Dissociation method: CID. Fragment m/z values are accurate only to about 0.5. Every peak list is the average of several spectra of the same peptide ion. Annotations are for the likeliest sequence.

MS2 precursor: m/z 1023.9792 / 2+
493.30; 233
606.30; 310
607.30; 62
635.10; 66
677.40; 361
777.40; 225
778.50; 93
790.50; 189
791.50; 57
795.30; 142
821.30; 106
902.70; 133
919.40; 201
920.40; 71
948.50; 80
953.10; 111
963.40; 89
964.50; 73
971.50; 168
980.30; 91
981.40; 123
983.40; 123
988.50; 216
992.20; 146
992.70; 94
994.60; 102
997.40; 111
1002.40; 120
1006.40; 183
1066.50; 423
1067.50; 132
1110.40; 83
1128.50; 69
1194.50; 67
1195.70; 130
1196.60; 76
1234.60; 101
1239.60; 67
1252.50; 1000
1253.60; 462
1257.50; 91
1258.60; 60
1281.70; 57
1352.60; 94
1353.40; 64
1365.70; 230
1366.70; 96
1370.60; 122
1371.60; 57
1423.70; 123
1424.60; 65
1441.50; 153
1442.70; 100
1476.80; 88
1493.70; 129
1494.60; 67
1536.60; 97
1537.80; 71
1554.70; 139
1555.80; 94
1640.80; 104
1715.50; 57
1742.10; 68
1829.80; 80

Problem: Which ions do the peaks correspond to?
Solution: 493.30 y4; 606.30 y5 +L; 677.40 y6 +A; 790.50 y7 +L; 919.40 y8 +E; 1066.50 y9 +F; 1252.50 y11 +GE; 1365.70 y12 +I; 1493.70 y13 +Q; 1640.80 y14 +M[Oxidation]; 902.70 y15(2+) +Y; 953.10 y16(2+) +T; 988.50 y17(2+) +A; 795.30 b7; 981.40 b9 +GE; 1128.50 b10 +F; 1257.50 b11 +E; 1370.60 b12 +L; 1441.50 b13 +A; 1554.70 b14 +L; 1829.80 b16 +C[Carbamidomethyl]D; 1234.60 y11-18; 777.40 b7-18; 963.40 b9-18; 1110.40 b10-18; 1239.60 b11-18; 1352.60 b12-18; 1423.70 b13-18; 607.30 y5 iso1; 778.50 b7-18 iso1; 791.50 y7 iso1; 920.40 y8 iso1; 1067.50 y9 iso1; 1253.60 y11 iso1; 1258.60 b11 iso1; 1353.40 b12-18 iso1; 1366.70 y12 iso1; 1371.60 b12 iso1; 1442.70 b13 iso1; 1494.60 y13 iso1; 1555.80 b14 iso1

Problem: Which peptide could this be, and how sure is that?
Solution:
- AATYM[Oxidation]QIGEFELALC[Carbamidomethyl]DAK (almost certain)